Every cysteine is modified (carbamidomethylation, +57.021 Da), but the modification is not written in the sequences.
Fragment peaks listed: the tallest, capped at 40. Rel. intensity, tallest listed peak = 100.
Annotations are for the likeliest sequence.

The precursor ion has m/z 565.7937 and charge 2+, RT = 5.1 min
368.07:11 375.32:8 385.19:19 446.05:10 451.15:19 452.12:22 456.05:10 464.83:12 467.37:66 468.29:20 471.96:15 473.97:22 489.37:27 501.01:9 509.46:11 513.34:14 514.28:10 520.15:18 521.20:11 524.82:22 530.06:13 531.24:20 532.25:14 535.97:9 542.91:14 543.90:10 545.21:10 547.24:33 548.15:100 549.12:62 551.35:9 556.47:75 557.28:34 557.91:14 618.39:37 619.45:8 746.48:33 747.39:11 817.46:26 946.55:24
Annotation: 375.32 [y3] | 489.37 [y4] | 618.39 [y5] | 746.48 [y6] | 817.46 [y7] | 946.55 [y8] | 473.97 [y8++] | 509.46 [y9++] | 385.19 [b4] | 513.34 [b5] | 556.47 [parent-H2O++] | 619.45 [y5 isotope] | 747.39 [y6 isotope]
Best candidate: LAEAQENSLR (0.99)
Formula: C46H79N15O18; Monoisotopic mass: 1129.5728 Da; Backbone bonds with an ion: 7 of 9; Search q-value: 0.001; Protein: Centrobin (Cntrob, Q8CB62); Observed mass: 1129.573 Da

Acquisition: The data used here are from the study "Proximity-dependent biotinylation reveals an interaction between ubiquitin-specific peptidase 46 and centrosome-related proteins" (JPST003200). The sample originates from Mus musculus. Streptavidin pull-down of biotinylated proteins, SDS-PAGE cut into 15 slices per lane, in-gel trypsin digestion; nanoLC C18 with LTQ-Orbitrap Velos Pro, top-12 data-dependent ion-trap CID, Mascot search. Experimental condition: strain: Neuro2a; material: cells; treatment: biotin; extract: streptavidin pull-down, SDS-PAGE gel slice, in-gel trypsin digest; method: nanoLC C18, LTQ-Orbitrap Velos Pro, data-dependent CID. Digest: trypsin. MS2 resolution: low (0.5 m/z tolerance).